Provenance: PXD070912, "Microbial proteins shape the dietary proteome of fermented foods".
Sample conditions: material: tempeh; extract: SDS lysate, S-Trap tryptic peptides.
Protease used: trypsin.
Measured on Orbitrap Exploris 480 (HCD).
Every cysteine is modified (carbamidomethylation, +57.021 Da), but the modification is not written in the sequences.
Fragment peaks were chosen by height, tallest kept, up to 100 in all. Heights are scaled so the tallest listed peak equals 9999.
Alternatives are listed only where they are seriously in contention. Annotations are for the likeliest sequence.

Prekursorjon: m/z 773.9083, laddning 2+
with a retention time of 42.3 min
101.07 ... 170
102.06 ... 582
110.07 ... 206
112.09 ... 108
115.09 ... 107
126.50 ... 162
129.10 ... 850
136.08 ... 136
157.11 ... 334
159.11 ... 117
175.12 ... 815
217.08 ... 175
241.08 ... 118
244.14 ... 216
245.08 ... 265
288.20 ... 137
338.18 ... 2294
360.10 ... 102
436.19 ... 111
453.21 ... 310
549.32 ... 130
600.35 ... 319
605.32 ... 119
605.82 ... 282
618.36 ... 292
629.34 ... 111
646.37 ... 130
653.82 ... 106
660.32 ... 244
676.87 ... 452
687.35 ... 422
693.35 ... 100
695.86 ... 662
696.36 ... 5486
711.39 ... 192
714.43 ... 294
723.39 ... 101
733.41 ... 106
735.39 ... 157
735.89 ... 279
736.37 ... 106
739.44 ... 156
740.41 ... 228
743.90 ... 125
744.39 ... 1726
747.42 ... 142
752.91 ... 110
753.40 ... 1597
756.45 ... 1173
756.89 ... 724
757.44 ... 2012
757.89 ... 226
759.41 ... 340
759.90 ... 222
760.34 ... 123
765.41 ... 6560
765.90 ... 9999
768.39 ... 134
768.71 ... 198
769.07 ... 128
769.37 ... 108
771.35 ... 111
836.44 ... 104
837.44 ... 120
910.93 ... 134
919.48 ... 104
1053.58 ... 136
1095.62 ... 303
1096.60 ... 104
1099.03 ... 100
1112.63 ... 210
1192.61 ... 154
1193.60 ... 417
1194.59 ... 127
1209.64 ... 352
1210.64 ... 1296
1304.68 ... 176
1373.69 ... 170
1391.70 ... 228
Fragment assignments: none
Best match: unassigned